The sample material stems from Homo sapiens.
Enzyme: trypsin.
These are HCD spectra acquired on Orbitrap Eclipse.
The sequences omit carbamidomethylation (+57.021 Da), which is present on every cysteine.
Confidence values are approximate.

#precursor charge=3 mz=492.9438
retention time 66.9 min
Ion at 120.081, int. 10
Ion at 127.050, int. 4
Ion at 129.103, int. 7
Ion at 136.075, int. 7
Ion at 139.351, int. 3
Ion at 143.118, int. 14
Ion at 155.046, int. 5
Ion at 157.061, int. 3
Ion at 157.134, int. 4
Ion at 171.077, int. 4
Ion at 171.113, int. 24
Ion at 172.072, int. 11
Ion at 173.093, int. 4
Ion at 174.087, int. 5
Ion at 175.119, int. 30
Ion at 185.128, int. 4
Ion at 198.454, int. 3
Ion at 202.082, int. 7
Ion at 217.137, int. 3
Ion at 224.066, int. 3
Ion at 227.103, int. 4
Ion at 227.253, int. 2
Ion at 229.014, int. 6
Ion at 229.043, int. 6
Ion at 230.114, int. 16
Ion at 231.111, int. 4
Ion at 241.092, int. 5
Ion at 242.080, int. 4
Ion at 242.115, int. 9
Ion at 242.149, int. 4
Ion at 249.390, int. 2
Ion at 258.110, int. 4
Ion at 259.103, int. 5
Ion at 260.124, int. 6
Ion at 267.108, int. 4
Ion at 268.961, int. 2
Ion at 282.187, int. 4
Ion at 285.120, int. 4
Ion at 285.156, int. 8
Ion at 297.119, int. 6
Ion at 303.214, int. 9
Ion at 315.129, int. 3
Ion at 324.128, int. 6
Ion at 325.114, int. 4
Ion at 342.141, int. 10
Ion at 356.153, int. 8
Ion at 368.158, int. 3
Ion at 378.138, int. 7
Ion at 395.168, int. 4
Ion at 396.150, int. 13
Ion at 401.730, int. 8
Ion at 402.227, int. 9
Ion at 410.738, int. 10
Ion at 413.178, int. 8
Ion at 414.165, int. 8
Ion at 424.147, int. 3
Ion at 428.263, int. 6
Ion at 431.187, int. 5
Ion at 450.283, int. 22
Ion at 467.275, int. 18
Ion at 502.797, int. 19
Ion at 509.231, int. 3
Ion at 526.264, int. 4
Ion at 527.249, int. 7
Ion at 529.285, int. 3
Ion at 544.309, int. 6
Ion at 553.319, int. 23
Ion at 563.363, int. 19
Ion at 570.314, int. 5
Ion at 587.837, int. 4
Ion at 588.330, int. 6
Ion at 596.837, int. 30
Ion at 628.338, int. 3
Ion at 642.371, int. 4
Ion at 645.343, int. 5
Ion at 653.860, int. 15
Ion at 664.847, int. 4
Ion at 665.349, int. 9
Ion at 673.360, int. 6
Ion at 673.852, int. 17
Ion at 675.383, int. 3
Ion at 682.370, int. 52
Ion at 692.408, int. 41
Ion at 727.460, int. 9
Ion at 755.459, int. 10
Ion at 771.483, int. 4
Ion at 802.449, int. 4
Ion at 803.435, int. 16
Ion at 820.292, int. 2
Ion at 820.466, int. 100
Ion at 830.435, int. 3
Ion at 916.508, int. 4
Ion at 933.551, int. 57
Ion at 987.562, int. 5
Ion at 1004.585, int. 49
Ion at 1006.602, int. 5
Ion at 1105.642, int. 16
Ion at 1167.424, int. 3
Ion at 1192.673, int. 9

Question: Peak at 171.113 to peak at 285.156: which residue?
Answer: With a residue mass of 114.043, asparagine (N) matches the gap of 114.043.

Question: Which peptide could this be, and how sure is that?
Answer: IGNSTAIQELFKR
Chance of being right: 0.99

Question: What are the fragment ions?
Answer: Imm-F 120.081; a2 143.118; int. AI-CO 157.134; b2 171.113; int. GN 172.072; int. TA 173.093; int. NS-CO 174.087; y1 175.119; int. AI 185.128; int. NS 202.082; int. QE-CO 230.114; int. GNS-H2O 241.092; int. STA-H2O 242.115; int. IQ 242.149; int. QE 258.110; int. GNS 259.103; int. STA 260.124; y4^2 282.187; b3 285.156; y2 303.214; y6-H2O^2 401.730; y6-NH3^2 402.227; y6^2 410.738; y3 450.283; y7^2 467.275; y8^2 502.797; b6-H2O 526.264; b6-NH3 527.249; y9^2 553.319; y4 563.363; y10-H2O^2 587.837; y10-NH3^2 588.330; y10^2 596.837; y11-NH3^2 645.343; y11^2 653.860; y12-H2O^2 673.360; y12-NH3^2 673.852; y5-NH3 675.383; y12^2 682.370; y5 692.408; y6-H2O 802.449; y6-NH3 803.435; y6 820.466; y7 933.551; y8-NH3 987.562; y8 1004.585; y9 1105.642; y10 1192.673

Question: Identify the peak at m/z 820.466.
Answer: At m/z 820.466 the ion is y6, which denotes the last 6 residues (QELFKR), charge 1+.

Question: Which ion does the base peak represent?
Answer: m/z 820.466 is labelled y6, which refers to the last 6 residues (QELFKR), charge 1+.

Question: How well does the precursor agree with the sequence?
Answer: Referenced to the computed m/z of 492.9438, the error is 0.0 ppm.

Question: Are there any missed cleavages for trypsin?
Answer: 1 altogether: after K12.